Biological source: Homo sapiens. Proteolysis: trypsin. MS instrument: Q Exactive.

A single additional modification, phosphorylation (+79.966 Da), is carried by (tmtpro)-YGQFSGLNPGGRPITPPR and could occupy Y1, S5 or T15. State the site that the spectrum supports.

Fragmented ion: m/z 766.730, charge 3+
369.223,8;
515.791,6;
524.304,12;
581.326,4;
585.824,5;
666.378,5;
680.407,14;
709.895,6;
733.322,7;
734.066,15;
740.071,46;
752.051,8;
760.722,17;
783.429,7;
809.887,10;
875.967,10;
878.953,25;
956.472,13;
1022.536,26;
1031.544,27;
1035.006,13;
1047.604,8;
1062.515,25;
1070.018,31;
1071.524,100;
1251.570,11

Agreement with b3 at 733.322, y15 2+ at 783.429 and y17 2+ at 875.967 is found for Y1 but not for S5. The observation of y10 2+ at 524.304, y6 at 680.407 and b8 at 1251.570 is consistent with Y1 and inconsistent with T15. Site = Y1; peptide = (tmtpro)-Y(ph)GQFSGLNPGGRPITPPR.

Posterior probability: 99%
Ion assignments: 760.722 parent-H2O 3+, 734.066 parent-H3PO4 3+, 680.407 y6, 956.472 b15-H2O 2+, 524.304 y10 2+, 1251.570 b8, 809.887 b12 2+, 875.967 y17 2+, 369.223 y3, 1047.604 y10, 733.322 b3, 783.429 y15 2+, 709.895 y14 2+, 515.791 y10-NH3 2+, 666.378 y13 2+, 581.326 y11 2+